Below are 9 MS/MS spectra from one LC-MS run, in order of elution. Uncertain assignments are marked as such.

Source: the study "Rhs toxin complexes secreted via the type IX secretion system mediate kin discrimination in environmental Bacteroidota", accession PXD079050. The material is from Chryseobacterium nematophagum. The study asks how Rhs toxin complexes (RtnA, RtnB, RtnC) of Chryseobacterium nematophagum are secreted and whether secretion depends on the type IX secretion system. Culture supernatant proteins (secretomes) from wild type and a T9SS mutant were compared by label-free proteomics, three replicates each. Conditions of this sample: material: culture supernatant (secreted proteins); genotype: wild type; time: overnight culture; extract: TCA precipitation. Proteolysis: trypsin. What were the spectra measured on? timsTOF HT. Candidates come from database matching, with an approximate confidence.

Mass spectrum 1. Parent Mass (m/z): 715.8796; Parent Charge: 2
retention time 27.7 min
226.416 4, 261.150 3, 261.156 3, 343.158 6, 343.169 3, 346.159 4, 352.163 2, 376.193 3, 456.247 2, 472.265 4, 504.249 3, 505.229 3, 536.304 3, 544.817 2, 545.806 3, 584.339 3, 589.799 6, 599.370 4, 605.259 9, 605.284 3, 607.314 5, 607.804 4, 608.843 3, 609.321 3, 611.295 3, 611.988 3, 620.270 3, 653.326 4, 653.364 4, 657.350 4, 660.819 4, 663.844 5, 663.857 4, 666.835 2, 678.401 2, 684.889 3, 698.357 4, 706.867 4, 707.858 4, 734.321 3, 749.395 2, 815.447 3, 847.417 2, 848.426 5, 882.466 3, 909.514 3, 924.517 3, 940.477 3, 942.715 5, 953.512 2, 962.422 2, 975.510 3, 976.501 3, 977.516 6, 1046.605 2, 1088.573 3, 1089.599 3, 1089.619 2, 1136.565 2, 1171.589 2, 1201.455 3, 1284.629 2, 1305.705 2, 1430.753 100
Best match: NVEIKLETQDNK
Estimated probability: 0.90
PTMs: none | Calculated mass: 1429.7413 Da | Backbone bonds with an ion: 9 of 11 | Taxon: Chryseobacterium nematophagum | Observed mass: 1429.745 Da
Annotated peaks: 261.16 -> y2; 343.16 -> b3; 456.25 -> b4; 504.25 -> y4; 584.34 -> b5; 605.28 -> y5; 609.32 -> y10 2+; 706.87 -> prec-H2O 2+; 734.32 -> y6; 847.42 -> y7; 909.51 -> b8-H2O; 975.51 -> y8; 1284.63 -> b11; 1430.75 -> prec

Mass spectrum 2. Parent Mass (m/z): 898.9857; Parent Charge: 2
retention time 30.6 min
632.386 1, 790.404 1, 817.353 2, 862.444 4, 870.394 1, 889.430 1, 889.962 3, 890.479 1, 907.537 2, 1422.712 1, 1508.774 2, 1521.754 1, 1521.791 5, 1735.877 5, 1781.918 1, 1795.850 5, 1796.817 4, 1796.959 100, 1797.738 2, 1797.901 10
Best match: FKVKENSNFTAELAAK
Estimated probability: 0.90
PTMs: none | Calculated mass: 1795.9468 Da | Backbone bonds with an ion: 5 of 15 | Observed mass: 1795.957 Da
Annotated peaks: 632.39 -> b5; 790.40 -> b14 2+; 889.96 -> prec-H2O 2+; 890.48 -> prec-NH3 2+; 1422.71 -> y13; 1508.77 -> b13; 1521.79 -> y14; 1796.96 -> prec

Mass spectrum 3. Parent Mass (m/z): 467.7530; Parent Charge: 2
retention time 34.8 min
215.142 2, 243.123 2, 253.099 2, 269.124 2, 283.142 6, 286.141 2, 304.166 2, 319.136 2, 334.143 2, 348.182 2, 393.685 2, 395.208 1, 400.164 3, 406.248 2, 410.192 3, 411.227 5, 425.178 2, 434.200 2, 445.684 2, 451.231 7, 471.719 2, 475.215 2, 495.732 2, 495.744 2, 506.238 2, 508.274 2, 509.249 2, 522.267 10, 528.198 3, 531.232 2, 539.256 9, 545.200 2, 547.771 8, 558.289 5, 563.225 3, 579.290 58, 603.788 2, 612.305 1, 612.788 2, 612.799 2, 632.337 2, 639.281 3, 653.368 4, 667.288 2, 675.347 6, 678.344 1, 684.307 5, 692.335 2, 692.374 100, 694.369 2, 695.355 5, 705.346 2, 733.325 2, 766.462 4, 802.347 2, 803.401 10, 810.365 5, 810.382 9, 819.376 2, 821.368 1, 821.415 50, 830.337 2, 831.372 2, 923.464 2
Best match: IEIGAFER
Estimated probability: 0.99
PTMs: none | Calculated mass: 933.4920 Da | Backbone bonds with an ion: 5 of 7 | Taxon: Chryseobacterium nematophagum | Observed mass: 933.491 Da
Annotated peaks: 215.14 -> a2; 434.20 -> y3-NH3; 451.23 -> y3; 522.27 -> y4; 579.29 -> y5; 675.35 -> y6-NH3; 692.37 -> y6; 803.40 -> y7-H2O; 821.42 -> y7

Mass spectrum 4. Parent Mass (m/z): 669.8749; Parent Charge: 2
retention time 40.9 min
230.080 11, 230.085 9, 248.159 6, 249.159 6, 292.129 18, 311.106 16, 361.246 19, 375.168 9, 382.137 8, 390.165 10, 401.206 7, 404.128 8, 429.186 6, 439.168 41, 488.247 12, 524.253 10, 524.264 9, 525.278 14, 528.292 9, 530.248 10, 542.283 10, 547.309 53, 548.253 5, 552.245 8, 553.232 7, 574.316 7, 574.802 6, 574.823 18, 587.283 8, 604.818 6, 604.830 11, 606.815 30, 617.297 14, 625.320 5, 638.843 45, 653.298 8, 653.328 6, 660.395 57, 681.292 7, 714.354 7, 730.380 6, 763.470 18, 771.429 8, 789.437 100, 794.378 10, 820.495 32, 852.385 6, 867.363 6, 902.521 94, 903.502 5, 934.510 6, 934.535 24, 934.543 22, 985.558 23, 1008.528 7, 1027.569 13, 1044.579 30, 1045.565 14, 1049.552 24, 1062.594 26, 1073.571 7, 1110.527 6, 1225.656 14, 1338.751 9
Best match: IYQNGTFIALAK
Estimated probability: 0.99
PTMs: none | Calculated mass: 1337.7343 Da | Backbone bonds with an ion: 5 of 11 | Taxon: Chryseobacterium nematophagum | Observed mass: 1337.735 Da
Annotated peaks: 249.16 -> a2; 604.82 -> y11-NH3 2+; 763.47 -> y7; 820.50 -> y8; 934.54 -> y9; 1044.58 -> y10-H2O; 1045.57 -> y10-NH3; 1062.59 -> y10; 1225.66 -> y11
Probably mixed in: GAYM[Oxidation]IEIGEITK [z=2] - 248.16 -> y2; 292.13 -> b3; 361.25 -> y3; 439.17 -> b4; 547.31 -> y5; 552.25 -> b5; 660.40 -> y6; 681.29 -> b6; 789.44 -> y7; 794.38 -> b7; 902.52 -> y8; 1049.55 -> y9

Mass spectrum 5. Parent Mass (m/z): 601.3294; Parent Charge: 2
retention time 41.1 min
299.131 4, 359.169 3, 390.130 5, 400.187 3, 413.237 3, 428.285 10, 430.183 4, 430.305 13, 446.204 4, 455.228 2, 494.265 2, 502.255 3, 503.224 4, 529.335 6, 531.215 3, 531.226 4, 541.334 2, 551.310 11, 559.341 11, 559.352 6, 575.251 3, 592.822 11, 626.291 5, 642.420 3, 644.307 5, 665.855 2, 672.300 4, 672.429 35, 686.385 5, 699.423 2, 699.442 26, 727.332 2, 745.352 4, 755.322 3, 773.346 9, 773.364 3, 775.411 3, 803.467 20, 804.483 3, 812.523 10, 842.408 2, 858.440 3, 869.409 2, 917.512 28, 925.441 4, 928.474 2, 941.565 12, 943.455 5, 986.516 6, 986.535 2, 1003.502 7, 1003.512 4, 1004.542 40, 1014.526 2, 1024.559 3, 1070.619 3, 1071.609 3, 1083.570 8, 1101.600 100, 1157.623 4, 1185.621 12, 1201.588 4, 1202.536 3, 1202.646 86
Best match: MEELGLTPLAK
Estimated probability: 0.90
PTMs: none | Calculated mass: 1200.6424 Da | Backbone bonds with an ion: 7 of 10 | Observed mass: 1200.644 Da
Annotated peaks: 390.13 -> b3; 428.29 -> y4; 503.22 -> b4; 529.34 -> y5; 592.82 -> prec-NH3 2+; 642.42 -> y6; 699.44 -> y7; 812.52 -> y8; 941.57 -> y9; 1070.62 -> y10

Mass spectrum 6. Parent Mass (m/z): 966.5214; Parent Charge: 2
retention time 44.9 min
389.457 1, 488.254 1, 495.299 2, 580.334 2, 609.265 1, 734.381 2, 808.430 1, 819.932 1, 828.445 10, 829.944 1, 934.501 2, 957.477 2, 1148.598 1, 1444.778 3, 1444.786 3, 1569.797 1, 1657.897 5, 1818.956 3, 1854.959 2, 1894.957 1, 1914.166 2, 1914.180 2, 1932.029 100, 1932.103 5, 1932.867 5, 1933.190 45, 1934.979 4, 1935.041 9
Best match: IYPNPAKDVIVISSMER
Estimated probability: 0.90
PTMs: none | Calculated mass: 1931.0186 Da | Backbone bonds with an ion: 6 of 16 | Observed mass: 1931.028 Da
Annotated peaks: 488.25 -> b4; 609.27 -> y5; 819.93 -> y15-NH3 2+; 828.45 -> y15 2+; 934.50 -> y8; 1148.60 -> y10; 1444.79 -> y13; 1818.96 -> y16; 1932.03 -> prec

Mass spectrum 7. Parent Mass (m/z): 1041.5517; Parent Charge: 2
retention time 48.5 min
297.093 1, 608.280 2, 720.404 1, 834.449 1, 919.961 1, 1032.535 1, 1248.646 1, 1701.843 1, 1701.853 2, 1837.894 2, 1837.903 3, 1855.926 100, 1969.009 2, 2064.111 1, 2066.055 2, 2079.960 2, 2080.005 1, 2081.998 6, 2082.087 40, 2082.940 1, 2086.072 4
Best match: IIPGPGNANPNTLDEFIATK
Estimated probability: 0.90
PTMs: none | Calculated mass: 2081.0793 Da | Backbone bonds with an ion: 5 of 19 | Taxon: Chryseobacterium nematophagum | Observed mass: 2081.089 Da
Annotated peaks: 720.40 -> b8; 834.45 -> b9; 919.96 -> y18-NH3 2+; 1032.54 -> prec-H2O 2+; 1248.65 -> y11; 1701.84 -> y16; 1837.90 -> y18-H2O; 1855.93 -> y18; 1969.01 -> y19; 2082.09 -> prec

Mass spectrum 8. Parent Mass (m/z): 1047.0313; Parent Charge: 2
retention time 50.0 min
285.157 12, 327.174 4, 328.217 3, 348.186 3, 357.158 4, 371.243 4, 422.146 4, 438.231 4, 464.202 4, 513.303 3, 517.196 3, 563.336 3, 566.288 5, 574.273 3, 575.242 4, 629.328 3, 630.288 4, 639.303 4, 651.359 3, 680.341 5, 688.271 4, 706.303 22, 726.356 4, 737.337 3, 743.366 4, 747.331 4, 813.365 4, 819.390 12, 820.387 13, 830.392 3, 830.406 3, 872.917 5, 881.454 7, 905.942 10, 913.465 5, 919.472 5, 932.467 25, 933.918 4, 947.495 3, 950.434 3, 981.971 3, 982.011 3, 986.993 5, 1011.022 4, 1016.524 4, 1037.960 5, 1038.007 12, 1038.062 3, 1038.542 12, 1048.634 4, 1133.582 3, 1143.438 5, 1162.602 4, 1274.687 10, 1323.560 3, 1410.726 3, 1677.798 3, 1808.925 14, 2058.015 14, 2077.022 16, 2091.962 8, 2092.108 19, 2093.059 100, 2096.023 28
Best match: NGLLGSSNSAFIILNEDNSK
Estimated probability: 0.90
PTMs: none | Calculated mass: 2092.0437 Da | Backbone bonds with an ion: 8 of 19 | Observed mass: 2092.048 Da
Annotated peaks: 285.16 -> b3; 348.19 -> y3; 438.23 -> b5-NH3; 629.33 -> b7; 706.30 -> y6; 726.36 -> b8-NH3; 743.37 -> b8; 813.37 -> b9-NH3; 819.39 -> y7; 820.39 -> y7 isotope; 830.41 -> b9; 932.47 -> y8; 1038.01 -> prec-H2O 2+; 1274.69 -> b13; 1677.80 -> y16-H2O; 1808.93 -> y17; 2093.06 -> prec

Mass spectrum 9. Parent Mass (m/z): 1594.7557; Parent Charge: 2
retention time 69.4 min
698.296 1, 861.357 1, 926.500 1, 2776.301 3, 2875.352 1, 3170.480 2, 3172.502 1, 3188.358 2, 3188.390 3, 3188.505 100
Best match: LTTPYGTFNTQAIIYTQGASQAYDAYDSK
Estimated probability: 0.60
Observed mass: 3187.497 Da
Annotated peaks: 698.30 -> y6; 861.36 -> y7; 2776.30 -> y25; 3188.51 -> prec